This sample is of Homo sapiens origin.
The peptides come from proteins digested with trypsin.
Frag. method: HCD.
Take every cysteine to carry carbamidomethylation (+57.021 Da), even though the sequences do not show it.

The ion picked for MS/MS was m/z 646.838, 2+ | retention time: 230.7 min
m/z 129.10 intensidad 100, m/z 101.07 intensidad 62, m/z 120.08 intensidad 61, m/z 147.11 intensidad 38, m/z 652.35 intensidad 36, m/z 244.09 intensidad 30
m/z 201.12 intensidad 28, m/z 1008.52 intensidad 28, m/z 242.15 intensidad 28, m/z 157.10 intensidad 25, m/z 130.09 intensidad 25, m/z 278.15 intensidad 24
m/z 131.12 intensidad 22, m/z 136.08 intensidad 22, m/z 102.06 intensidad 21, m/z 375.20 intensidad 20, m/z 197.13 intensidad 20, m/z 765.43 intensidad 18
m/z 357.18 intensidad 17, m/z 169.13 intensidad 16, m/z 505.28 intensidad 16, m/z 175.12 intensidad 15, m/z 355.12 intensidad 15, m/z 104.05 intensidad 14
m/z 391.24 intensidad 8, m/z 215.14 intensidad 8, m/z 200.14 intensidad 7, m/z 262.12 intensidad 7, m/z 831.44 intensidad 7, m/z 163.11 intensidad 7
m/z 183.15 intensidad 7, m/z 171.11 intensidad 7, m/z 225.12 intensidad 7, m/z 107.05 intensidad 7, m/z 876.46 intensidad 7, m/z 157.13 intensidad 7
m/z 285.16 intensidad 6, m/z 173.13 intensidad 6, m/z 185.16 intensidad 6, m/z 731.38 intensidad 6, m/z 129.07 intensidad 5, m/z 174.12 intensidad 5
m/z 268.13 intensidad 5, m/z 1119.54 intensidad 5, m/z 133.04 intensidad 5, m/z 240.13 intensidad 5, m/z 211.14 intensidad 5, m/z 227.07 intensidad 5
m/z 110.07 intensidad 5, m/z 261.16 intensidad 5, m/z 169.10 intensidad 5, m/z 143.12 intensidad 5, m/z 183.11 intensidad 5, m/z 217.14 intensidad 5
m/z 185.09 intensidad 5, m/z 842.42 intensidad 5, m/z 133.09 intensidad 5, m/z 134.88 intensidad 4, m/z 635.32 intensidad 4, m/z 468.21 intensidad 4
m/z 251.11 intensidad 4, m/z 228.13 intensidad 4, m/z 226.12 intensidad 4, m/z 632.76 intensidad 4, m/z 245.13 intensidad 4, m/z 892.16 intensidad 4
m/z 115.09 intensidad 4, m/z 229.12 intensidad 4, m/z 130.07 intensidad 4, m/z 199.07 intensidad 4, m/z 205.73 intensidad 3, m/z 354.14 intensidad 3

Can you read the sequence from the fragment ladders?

Neutral mass 1291.661 Da (precursor m/z 646.838, 2+).

We read the y series from the C-terminus, starting from water plus a proton (19.018):
y1 147.11: +128.09 = K
y2 278.15: +131.04 = M
y3 391.24: +113.09 = L/I
y4 505.28: +114.04 = N
y5 652.35: +147.07 = F
y6 765.43: +113.08 = L/I
y8 1008.52: +243.09 = a gap that could be D + Q, or E + N, or G + W
Mass difference, last y ion to MH+: 284.15 = a gap that could be Q + R

b series, reading in from the N-terminus, initial value a proton (1.007):
b ion 157.10: +156.09 = a gap that could be R, or G + V
b ion 285.16: +128.06 = Q

That gives [156.09 Da]Q[243.09 Da]LFNLMK; these steps do not settle the rest. L stands for leucine or isoleucine, which have the same mass.

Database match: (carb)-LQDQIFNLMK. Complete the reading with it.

The gap of 156.09 is (carb)-L, calculated 156.090.
The gap of 243.09 is DQ, calculated 243.086.
The whole peptide comes to 1291.659 Da, against 1291.661 measured.

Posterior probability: 0.99
Labelled peaks:
- imm(Q), 101.07
- imm(M), 104.05
- imm(F), 120.08
- a(1), 129.10
- y(1)-NH3, 130.09
- y(1), 147.11
- b(1), 157.10
- internal NL-CO, 200.14
- internal LM-CO, 217.14
- internal NL, 228.13
- internal QI, 242.15
- internal QD, 244.09
- internal LM, 245.13
- internal IF, 261.16
- internal FN, 262.12
- b(2)-NH3, 268.13
- y(2), 278.15
- b(2), 285.16
- internal DQI, 357.18
- internal IFN, 375.20
- y(3), 391.24
- y(4), 505.28
- y(5)-NH3, 635.32
- y(5), 652.35
- y(6), 765.43
- y(7)-NH3, 876.46
- y(8), 1008.52
- y(9)-NH3, 1119.54